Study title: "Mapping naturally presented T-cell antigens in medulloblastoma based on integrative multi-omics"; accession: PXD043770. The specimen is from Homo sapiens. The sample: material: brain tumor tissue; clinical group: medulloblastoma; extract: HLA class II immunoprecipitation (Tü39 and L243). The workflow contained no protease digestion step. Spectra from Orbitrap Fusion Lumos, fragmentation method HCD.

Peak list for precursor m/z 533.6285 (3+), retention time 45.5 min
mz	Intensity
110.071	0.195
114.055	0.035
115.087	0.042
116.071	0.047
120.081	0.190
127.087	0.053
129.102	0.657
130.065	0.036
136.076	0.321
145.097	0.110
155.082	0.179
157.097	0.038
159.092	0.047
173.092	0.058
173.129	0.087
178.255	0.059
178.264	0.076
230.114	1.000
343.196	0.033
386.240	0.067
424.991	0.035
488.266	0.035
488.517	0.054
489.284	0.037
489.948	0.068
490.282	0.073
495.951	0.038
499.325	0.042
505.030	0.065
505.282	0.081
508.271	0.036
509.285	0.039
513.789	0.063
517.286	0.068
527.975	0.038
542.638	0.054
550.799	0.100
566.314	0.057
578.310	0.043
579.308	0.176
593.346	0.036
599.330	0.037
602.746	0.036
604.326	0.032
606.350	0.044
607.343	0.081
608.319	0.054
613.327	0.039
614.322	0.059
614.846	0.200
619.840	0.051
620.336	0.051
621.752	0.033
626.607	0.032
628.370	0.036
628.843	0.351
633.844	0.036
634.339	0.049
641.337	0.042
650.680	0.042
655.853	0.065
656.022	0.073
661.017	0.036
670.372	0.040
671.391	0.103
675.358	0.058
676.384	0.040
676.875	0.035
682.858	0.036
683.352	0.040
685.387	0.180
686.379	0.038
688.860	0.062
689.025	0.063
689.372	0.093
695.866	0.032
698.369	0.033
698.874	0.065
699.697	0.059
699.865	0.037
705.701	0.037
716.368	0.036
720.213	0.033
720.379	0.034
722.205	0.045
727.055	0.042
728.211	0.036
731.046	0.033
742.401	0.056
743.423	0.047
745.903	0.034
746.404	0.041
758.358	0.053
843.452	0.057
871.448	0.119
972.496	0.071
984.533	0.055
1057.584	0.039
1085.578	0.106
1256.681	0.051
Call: GVKTIEANGRMVIPGG [secure]
Elemental formula: C68H119N21O21S | Theoretical neutral mass: 1597.8610 Da | Precursor error: +1.7 ppm | Source protein: Dihydropyrimidinase-related protein 1 (CRMP1, Q14194) | Position in protein: 54-69
Assignments: a2 at 129.102; b2 at 157.097; y3 at 230.114; y4 at 343.196; b4 at 386.240; b5 at 499.325; b10^2 at 513.789; b11^2 at 579.308; b12-H2O^2 at 619.840; b12-NH3^2 at 620.336; b6 at 628.370; b12^2 at 628.843; b13-H2O^2 at 676.384; b13-NH3^2 at 676.875; b13^2 at 685.387; b12 at 1256.681